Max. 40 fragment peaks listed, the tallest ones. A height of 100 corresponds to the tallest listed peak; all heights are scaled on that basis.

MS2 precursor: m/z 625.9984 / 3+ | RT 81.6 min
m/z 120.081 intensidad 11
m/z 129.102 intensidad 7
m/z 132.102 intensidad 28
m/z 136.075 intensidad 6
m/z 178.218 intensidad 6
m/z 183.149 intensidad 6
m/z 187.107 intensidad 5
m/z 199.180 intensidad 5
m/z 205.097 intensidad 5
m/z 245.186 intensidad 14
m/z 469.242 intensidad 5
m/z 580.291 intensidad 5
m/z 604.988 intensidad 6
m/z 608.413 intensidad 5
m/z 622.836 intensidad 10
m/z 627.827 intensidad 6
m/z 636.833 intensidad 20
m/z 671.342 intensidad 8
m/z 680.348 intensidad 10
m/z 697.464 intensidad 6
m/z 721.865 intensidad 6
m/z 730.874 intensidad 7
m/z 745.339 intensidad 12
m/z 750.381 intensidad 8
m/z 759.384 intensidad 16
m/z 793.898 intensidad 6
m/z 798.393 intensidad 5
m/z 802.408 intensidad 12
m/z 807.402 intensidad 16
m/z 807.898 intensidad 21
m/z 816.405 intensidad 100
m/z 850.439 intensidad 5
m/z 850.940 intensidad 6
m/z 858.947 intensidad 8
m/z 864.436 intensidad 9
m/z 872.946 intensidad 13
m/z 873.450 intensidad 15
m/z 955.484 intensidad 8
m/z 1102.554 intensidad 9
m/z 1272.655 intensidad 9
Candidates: {"ESDRKEPLFGISTGNLI": "99%"}
Modified residues: none
Error: -0.2 ppm
Bonds covered: 9 of 16
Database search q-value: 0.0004
Taxon: Homo sapiens
Fragment assignments:
m/z 120.081 intensidad 11 (imm F)
m/z 129.102 intensidad 7 (?)
m/z 132.102 intensidad 28 (y1)
m/z 136.075 intensidad 6 (?)
m/z 178.218 intensidad 6 (?)
m/z 183.149 intensidad 6 (?)
m/z 187.107 intensidad 5 (?)
m/z 199.180 intensidad 5 (?)
m/z 205.097 intensidad 5 (FG internal)
m/z 245.186 intensidad 14 (y2)
m/z 469.242 intensidad 5 (b8-H2O++)
m/z 580.291 intensidad 5 (b10++)
m/z 604.988 intensidad 6 (?)
m/z 608.413 intensidad 5 (?)
m/z 622.836 intensidad 10 (?)
m/z 627.827 intensidad 6 (b11-H2O++)
m/z 636.833 intensidad 20 (b11++)
m/z 671.342 intensidad 8 (b12-H2O++)
m/z 680.348 intensidad 10 (b12++)
m/z 697.464 intensidad 6 (?)
m/z 721.865 intensidad 6 (b13-H2O++)
m/z 730.874 intensidad 7 (b13++)
m/z 745.339 intensidad 12 (?)
m/z 750.381 intensidad 8 (b14-H2O++)
m/z 759.384 intensidad 16 (b14++)
m/z 793.898 intensidad 6 (?)
m/z 798.393 intensidad 5 (?)
m/z 802.408 intensidad 12 (?)
m/z 807.402 intensidad 16 (b15-H2O++)
m/z 807.898 intensidad 21 (b15-NH3++)
m/z 816.405 intensidad 100 (b15++)
m/z 850.439 intensidad 5 (?)
m/z 850.940 intensidad 6 (?)
m/z 858.947 intensidad 8 (?)
m/z 864.436 intensidad 9 (b16-NH3++)
m/z 872.946 intensidad 13 (b16++)
m/z 873.450 intensidad 15 (b16++ isotope)
m/z 955.484 intensidad 8 (b8)
m/z 1102.554 intensidad 9 (b9)
m/z 1272.655 intensidad 9 (b11)

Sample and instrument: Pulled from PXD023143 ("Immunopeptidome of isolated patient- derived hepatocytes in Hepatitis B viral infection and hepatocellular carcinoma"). Sample origin: Homo sapiens. Sample details: extract: HLA-I bound peptides (immunoprecipitation). Was there a digestion step? No, the peptides were measured without protease treatment. Instrument: Orbitrap Fusion Lumos, HCD.